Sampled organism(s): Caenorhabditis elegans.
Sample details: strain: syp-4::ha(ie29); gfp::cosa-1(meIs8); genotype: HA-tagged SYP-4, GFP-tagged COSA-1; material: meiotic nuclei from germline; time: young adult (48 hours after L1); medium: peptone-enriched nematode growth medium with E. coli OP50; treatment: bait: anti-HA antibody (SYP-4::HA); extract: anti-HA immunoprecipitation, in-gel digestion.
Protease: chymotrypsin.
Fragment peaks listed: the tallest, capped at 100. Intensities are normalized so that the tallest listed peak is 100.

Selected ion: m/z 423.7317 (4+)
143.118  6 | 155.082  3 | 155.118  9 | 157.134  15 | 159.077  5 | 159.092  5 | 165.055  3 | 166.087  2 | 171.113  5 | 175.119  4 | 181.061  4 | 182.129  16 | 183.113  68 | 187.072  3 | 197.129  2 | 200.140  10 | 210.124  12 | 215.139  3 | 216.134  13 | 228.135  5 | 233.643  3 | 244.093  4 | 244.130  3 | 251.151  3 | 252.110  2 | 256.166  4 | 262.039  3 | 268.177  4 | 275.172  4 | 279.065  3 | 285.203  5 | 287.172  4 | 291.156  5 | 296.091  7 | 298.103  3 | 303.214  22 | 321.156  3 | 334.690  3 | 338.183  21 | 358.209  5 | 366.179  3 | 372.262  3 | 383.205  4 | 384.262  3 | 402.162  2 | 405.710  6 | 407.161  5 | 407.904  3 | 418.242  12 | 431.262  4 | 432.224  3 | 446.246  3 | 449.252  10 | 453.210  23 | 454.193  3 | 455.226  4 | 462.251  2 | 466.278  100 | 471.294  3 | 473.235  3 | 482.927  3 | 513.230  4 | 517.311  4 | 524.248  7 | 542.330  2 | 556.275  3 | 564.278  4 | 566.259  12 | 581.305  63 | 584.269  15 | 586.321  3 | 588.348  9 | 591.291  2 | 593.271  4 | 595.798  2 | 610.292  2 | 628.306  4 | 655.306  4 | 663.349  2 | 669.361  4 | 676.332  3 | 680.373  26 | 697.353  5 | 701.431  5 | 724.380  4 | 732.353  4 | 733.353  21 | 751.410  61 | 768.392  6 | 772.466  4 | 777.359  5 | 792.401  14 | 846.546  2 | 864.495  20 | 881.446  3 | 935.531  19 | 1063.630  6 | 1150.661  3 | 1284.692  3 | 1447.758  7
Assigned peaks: y2 = 338.183, y3 = 466.278, y3^2 = 233.643, y4 = 581.305, y4^2 = 291.156, y5 = 680.373, y6 = 751.410, y7 = 864.495, y8 = 935.531, y9 = 1063.630, y10 = 1150.661, y11^3 = 407.904, y12^3 = 446.246, b2 = 228.135, y2-NH3 = 321.156, y3-NH3 = 449.252, y4-NH3 = 564.278, y5-NH3 = 663.349, y13-NH3 = 1447.758, y13-NH3^2 = 724.380, b2-H2O = 210.124, b4-H2O = 453.210, b4-NH3 = 454.193, b5-H2O = 524.248, b8-H2O^2 = 405.710, b9-H2O^2 = 462.251, b13-NH3^2 = 669.361, a2 = 200.140, internal-AV-CO = 143.118, internal-AS = 159.077, internal-AV = 171.113, internal-DA = 187.072, internal-SK = 216.134, internal-QD = 244.093, internal-DK = 244.130, internal-AIA = 256.166, internal-KR = 285.203, internal-ASK = 287.172, internal-ASKA = 358.209, internal-KAIA = 384.262, internal-QDAS = 402.162
Best hit: QVQDASKAIAVDKRY
Confidence in the match: 99%
Mods: none | Chemical formula: C73H122N22O24 | Precursor error: -1.5 ppm | Explained intensity: 57% | Bonds covered: 12 of 14 | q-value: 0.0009 | Order not shown by the fragments: Q1-V2, R14-Y15